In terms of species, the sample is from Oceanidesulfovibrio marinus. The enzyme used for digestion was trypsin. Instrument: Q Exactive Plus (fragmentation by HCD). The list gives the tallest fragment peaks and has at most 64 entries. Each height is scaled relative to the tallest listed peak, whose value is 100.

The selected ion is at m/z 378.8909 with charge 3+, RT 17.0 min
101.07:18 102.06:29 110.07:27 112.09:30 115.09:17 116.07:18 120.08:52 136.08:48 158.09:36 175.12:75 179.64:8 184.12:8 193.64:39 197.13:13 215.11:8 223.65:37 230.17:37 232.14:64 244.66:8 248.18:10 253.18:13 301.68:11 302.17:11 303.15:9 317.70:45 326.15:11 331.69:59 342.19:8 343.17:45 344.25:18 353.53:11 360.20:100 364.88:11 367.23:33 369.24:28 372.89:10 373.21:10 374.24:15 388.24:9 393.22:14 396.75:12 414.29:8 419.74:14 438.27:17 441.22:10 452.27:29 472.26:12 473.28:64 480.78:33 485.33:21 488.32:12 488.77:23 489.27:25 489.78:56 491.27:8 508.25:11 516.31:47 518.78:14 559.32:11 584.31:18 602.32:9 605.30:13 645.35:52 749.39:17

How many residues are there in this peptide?
Length: 7 residues.

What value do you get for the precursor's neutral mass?
With 1.00728 as the proton mass, (m/z − 1.00728) × 3 = 1133.651 Da.

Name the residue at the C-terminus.
Arginine, symbol R.

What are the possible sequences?
1) [TMT6plex]-RFELQGR (very high, 99%)

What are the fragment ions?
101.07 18 immonium Q
102.06 29 immonium E
110.07 27 unknown
112.09 30 immonium R-NH3
115.09 17 unknown
116.07 18 unknown
120.08 52 immonium F
136.08 48 unknown
158.09 36 y1-NH3
175.12 75 y1
179.64 8 unknown
184.12 8 unknown
193.64 39 b1^2+
197.13 13 unknown
215.11 8 y2-NH3
223.65 37 unknown
230.17 37 tag ion
232.14 64 y2
244.66 8 unknown
248.18 10 unknown
253.18 13 unknown
301.68 11 unknown
302.17 11 unknown
303.15 9 unknown
317.70 45 unknown
326.15 11 unknown
331.69 59 b3^2+
342.19 8 y3-H2O
343.17 45 y3-NH3
344.25 18 unknown
353.53 11 unknown
360.20 100 y3
364.88 11 unknown
367.23 33 unknown
369.24 28 unknown
372.89 10 precursor-H2O^3+
373.21 10 precursor-NH3^3+
374.24 15 unknown
388.24 9 b4^2+
393.22 14 unknown
396.75 12 unknown
414.29 8 unknown
419.74 14 unknown
438.27 17 unknown
441.22 10 unknown
452.27 29 b5^2+
472.26 12 b6-NH3^2+
473.28 64 y4
480.78 33 b6^2+
485.33 21 unknown
488.32 12 unknown
488.77 23 unknown
489.27 25 unknown
489.78 56 unknown
491.27 8 unknown
508.25 11 unknown
516.31 47 b2-NH3
518.78 14 unknown
559.32 11 unknown
584.31 18 y5-H2O
602.32 9 y5
605.30 13 unknown
645.35 52 b3-NH3
749.39 17 y6

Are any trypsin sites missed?
The number of missed sites is 1: after R1.

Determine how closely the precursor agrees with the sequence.
m/z calculated: 378.8909. Resulting error: 0.0 ppm.

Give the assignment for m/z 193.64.
The peak at m/z 193.64 is the ion b1^2+, which here means the first residue (R), charge 2+.